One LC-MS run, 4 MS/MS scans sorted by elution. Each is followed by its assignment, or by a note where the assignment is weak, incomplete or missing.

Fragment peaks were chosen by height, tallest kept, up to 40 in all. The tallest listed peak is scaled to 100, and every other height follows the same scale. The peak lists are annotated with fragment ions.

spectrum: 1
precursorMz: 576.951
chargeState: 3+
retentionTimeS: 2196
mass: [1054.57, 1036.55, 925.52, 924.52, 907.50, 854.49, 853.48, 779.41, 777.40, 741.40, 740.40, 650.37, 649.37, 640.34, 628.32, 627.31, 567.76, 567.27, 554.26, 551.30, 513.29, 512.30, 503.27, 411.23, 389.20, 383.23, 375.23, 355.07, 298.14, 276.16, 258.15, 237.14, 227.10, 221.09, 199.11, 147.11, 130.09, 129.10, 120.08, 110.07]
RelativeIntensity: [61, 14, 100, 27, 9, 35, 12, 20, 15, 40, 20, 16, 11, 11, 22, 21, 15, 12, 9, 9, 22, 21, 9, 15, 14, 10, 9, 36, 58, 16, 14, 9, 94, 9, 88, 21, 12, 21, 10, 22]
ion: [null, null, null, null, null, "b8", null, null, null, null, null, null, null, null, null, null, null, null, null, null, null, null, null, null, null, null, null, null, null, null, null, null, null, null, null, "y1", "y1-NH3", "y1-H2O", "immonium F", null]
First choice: KLNALNAEM(ox)SESMFK, probability 35%; or KLNALNAEMSESM(ox)FK, probability 20%; or anything else, probability 45%
Positional isomers that this scan does not fully resolve.
Measured neutral mass: 1727.831 Da

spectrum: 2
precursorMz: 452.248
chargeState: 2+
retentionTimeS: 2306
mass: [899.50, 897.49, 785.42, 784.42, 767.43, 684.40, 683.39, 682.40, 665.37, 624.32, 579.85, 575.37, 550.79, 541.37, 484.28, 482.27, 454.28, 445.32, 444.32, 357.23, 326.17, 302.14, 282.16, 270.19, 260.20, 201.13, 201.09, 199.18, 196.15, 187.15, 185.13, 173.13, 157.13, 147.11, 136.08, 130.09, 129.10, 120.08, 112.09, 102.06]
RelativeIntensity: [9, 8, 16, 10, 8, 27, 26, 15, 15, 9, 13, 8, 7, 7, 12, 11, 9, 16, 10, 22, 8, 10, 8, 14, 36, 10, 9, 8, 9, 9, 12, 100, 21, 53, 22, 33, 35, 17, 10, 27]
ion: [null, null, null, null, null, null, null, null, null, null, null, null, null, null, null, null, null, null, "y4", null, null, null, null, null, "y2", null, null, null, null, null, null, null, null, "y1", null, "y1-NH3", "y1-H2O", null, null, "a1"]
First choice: ESNEALLK, probability 60%; or anything else, probability 40%
Measured neutral mass: 902.481 Da

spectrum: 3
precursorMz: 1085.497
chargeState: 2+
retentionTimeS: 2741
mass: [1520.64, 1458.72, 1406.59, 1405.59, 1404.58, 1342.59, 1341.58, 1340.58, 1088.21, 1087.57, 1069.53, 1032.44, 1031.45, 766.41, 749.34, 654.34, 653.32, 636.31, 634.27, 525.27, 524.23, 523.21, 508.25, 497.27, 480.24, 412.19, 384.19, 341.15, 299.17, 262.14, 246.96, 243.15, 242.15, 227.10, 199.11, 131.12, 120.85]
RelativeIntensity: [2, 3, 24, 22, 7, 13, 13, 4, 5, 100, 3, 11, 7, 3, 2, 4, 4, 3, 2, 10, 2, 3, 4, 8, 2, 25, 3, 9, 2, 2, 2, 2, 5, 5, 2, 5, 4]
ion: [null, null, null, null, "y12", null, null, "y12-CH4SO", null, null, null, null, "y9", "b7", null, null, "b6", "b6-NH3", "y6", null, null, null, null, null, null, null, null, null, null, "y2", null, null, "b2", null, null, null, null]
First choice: LQPENAIPM(ox)EPWNGEADDK, probability 90%
Backbone bonds with an ion: 6 of 18
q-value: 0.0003
Protein's organism: Saccharomyces cerevisiae
Measured neutral mass: 2168.979 Da

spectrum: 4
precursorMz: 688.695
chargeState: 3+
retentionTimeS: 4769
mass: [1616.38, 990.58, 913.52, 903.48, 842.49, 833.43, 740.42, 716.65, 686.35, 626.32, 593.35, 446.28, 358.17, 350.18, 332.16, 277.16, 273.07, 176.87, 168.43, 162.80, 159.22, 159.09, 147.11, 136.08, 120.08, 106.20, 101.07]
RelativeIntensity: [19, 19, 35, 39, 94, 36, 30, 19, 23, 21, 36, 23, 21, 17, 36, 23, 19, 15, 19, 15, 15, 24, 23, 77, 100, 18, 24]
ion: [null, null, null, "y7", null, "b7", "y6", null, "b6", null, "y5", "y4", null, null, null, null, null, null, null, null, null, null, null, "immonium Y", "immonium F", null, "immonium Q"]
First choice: EVSRDVFLSQYFFTGLR, probability 90%
Backbone bonds with an ion: 6 of 16
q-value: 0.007
Protein's organism: Saccharomyces cerevisiae
Measured neutral mass: 2063.063 Da

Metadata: Biological source: Saccharomyces cerevisiae. Conditions of this sample: material: mitochondria; genotype: fmp40 deletion; method: Orbitrap Exploris 480, DDA positive mode. Enzymatic digestion was performed using trypsin. Which fragmentation method? HCD.